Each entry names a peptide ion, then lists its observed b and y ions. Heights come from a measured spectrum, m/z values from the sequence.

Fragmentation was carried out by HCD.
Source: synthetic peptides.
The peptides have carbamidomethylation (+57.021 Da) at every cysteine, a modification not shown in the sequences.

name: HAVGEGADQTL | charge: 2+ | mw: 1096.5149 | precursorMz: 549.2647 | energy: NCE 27
m/z intensità assegnazione
132.102 0.186 y1
209.103 0.216 b2
233.150 0.690 y2
276.132 0.015 b6²⁺
308.172 0.153 b3
311.651 0.128 b7²⁺
361.208 0.036 y3
365.193 0.041 b4
369.164 0.251 b8²⁺
433.194 0.097 b9²⁺
476.235 0.035 y4
483.717 0.720 b10²⁺
494.236 0.254 b5
551.257 0.207 b6
604.294 0.091 y6
622.294 0.636 b7
737.321 0.517 b8
790.358 0.013 y8
865.380 1.000 b9
966.428 0.179 b10
//

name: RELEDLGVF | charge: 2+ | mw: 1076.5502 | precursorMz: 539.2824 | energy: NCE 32
m/z intensità assegnazione
166.086 0.419 y1
265.155 0.038 y2
322.156 0.011 b5²⁺
378.698 0.015 b6²⁺
399.235 0.010 b3
407.209 0.011 b7²⁺
528.278 0.026 b4
643.305 0.256 b5
756.389 0.056 b6
813.410 1.000 b7
912.479 0.354 b8
//

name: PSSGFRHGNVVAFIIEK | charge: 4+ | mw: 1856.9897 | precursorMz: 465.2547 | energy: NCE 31
m/z intensità assegnazione
147.113 0.187 y1
185.092 0.062 b2
276.155 0.096 y2
314.151 0.130 b9³⁺
347.174 0.040 b10³⁺
389.239 0.214 y3
413.701 0.053 b8²⁺
470.723 1.000 b9²⁺
502.324 0.135 y4
520.257 0.659 b10²⁺
569.791 0.115 b11²⁺
605.310 0.095 b12²⁺
649.392 0.204 y5
720.429 0.465 y6
819.497 0.067 y7
//

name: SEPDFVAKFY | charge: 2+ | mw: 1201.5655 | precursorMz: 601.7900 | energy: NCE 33
m/z intensità assegnazione
182.081 0.163 y1
217.082 0.298 b2
329.150 0.258 y2
457.245 0.260 y3
493.753 1.000 y8²⁺
528.282 0.330 y4
576.230 0.024 b5
627.350 0.172 y5
675.298 0.010 b6
774.419 0.283 y6
889.445 0.260 y7
986.498 0.224 y8
1021.499 0.023 b9
//

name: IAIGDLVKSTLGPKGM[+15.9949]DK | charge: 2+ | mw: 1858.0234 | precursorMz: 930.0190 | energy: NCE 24
m/z intensità assegnazione
185.128 0.033 b2
355.234 0.030 b4
466.197 0.124 y4
470.261 0.112 b5
583.345 0.078 b6
682.413 0.171 b7
691.344 0.098 y6
695.392 0.117 y13²⁺
748.366 0.241 y7
781.416 0.164 y15²⁺
810.508 0.114 b8
837.958 0.227 y16²⁺
856.966 1.000 b17²⁺
861.450 0.091 y8
873.477 0.113 y17²⁺
962.498 0.076 y9
998.588 0.040 b10
1049.530 0.257 y10
1111.672 0.116 b11
1168.694 0.037 b12
1177.625 0.193 y11
1276.693 0.043 y12
1389.777 0.060 y13
1393.841 0.068 b14
//

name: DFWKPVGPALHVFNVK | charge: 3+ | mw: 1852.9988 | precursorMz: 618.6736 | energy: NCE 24
m/z intensità assegnazione
147.113 0.302 y1
372.214 0.073 y6²⁺
449.182 0.119 b3
541.311 0.114 y10²⁺
624.830 0.124 b11²⁺
639.372 1.000 y12²⁺
674.364 0.204 b12²⁺
703.419 0.215 y13²⁺
743.420 0.201 y6
796.459 0.163 y14²⁺
804.920 0.112 b14²⁺
854.454 0.131 b15²⁺
927.541 0.073 y8
998.509 0.115 b9
//

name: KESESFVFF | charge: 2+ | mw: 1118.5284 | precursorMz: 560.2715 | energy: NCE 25
m/z intensità assegnazione
166.086 0.368 y1
258.145 0.005 b2
313.155 0.696 y2
345.177 0.007 b3
354.664 0.007 b6²⁺
404.198 0.037 b7²⁺
412.223 0.012 y3
474.219 0.020 b4
477.732 0.018 b8²⁺
561.251 0.023 b5
708.320 0.165 b6
807.388 1.000 b7
954.457 0.389 b8
//

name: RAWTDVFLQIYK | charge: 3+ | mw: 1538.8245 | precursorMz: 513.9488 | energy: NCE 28
m/z intensità assegnazione
147.113 0.063 y1
207.616 0.005 b3²⁺
228.146 0.014 b2
258.140 0.007 b4²⁺
276.163 0.004 y4²⁺
310.176 0.116 y2
315.653 0.020 b5²⁺
332.705 0.045 y5²⁺
365.188 0.015 b6²⁺
406.239 0.109 y6²⁺
414.225 0.064 b3
423.260 0.099 y3
438.722 0.019 b7²⁺
455.773 0.016 y7²⁺
495.264 0.028 b8²⁺
515.273 0.060 b4
551.319 0.230 y4
559.293 0.010 b9²⁺
615.835 0.005 b10²⁺
630.299 1.000 b5
664.403 0.451 y5
729.368 0.491 b6
811.471 0.559 y6
876.436 0.177 b7
910.540 0.053 y7
989.520 0.017 b8
1025.567 0.020 y8
1117.579 0.024 b9
1230.663 0.006 b10
//

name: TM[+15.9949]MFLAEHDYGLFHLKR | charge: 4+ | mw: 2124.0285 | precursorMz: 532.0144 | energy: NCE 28
m/z intensità assegnazione
175.119 0.126 y1
234.147 0.024 y5³⁺
249.090 0.334 b2
277.182 0.105 y4²⁺
303.214 0.060 y2
350.716 0.063 y5²⁺
380.131 0.065 b3
416.298 0.154 y3
429.232 0.118 y10³⁺
435.769 0.057 y7²⁺
472.246 0.071 y11³⁺
495.925 0.164 y12³⁺
517.301 0.171 y8²⁺
527.199 0.024 b4
533.619 0.367 y13³⁺
553.357 0.122 y4
574.814 0.181 y9²⁺
582.642 0.425 y14³⁺
626.322 1.000 y15³⁺
643.344 0.247 y10²⁺
675.334 0.156 y16³⁺
700.425 0.099 y5
707.865 0.167 y11²⁺
743.383 0.524 y12²⁺
799.926 0.519 y13²⁺
870.531 0.026 y7
873.460 0.242 y14²⁺
1033.594 0.052 y8
1148.621 0.025 y9
//

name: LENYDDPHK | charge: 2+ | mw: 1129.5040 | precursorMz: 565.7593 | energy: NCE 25
m/z intensità assegnazione
147.113 0.193 y1
243.134 0.580 b2
357.177 0.256 b3
381.224 0.619 y3
444.696 0.301 y7²⁺
509.217 0.188 y8²⁺
611.278 0.227 y5
774.342 0.303 y6
888.385 1.000 y7
1017.427 0.197 y8
//

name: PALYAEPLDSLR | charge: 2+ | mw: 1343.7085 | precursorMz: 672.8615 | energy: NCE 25
m/z intensità assegnazione
169.097 1.000 b2
175.119 0.125 y1
282.181 0.856 b3
375.235 0.068 y3
445.245 0.369 b4
516.282 0.222 b5
532.275 0.067 y9²⁺
645.324 0.481 b6
700.399 0.560 y6
829.441 0.367 y7
900.479 0.771 y8
1063.542 0.364 y9
1176.626 0.206 y10
//